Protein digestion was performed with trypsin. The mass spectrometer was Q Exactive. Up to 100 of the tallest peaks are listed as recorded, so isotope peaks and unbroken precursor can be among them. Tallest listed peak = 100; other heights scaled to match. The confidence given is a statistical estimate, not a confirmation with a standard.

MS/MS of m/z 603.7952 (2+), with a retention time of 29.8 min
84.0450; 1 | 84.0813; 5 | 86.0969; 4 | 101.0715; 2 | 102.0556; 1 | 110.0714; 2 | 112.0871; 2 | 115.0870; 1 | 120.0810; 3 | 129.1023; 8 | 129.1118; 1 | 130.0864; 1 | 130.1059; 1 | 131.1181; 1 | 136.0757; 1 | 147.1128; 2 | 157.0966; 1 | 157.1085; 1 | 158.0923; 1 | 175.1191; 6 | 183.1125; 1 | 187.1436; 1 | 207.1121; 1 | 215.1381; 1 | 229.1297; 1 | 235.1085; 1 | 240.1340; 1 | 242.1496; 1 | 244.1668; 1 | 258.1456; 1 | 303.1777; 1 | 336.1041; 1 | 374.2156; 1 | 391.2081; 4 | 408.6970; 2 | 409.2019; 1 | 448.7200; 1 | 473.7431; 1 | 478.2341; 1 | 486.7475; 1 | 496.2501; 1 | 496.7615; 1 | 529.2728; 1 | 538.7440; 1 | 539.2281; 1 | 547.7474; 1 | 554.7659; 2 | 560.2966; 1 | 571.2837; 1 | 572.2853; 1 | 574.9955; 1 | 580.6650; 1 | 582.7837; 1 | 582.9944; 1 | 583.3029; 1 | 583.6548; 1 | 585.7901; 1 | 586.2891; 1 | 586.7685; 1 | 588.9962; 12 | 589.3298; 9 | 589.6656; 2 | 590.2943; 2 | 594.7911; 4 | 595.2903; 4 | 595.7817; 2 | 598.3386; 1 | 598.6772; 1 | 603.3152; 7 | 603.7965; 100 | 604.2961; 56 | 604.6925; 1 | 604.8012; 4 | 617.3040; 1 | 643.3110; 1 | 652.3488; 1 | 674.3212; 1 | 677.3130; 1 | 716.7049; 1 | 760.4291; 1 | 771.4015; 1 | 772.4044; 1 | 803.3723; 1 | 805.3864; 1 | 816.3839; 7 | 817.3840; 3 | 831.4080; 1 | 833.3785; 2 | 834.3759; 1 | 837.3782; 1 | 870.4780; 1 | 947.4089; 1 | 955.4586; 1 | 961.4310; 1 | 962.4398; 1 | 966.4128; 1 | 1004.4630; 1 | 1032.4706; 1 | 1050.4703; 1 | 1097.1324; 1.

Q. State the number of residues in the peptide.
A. 10 residues in total.

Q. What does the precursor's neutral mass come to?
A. A neutral mass of 1205.576 Da follows from (m/z − 1.00728) × 2.

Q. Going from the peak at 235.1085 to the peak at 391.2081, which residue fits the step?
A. gap=156.0996; residue=arginine (R); residue mass=156.1011

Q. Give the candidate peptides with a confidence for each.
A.
#1 FSRPESEQAR	0.99

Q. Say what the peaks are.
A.
- parent 2+, 603.7965
- parent 2+ iso1, 604.2961
- y7, 816.3839
- y1, 175.1191
- parent-H2O 2+, 594.7911
- parent-H2O 2+ iso1, 595.2903
- b3, 391.2081
- parent 2+ iso2, 604.8012
- Imm-F, 120.0810
- y7 iso1, 817.3840
- b7, 833.3785
- Imm-Q, 101.0715
- Imm-R-NH3, 112.0871
- y5, 590.2943
- y7 2+, 408.6970
- y3, 374.2156
- b9, 1032.4706
- Imm-E-H2O, 84.0450
- b5, 617.3040
- y8-NH3 2+, 478.2341
- y5-H2O, 572.2853
- y1-H2O, 157.1085
- b2, 235.1085
- b8, 961.4310
- a2, 207.1121
- y8-NH3, 955.4586
- b7 iso1, 834.3759
- Imm-R, 129.1118
- Imm-E, 102.0556
- y1-NH3, 158.0923
- y2-NH3, 229.1297
- y8 2+, 486.7475
- y7 2+ iso1, 409.2019
- a7, 805.3864
- b8 iso1, 962.4398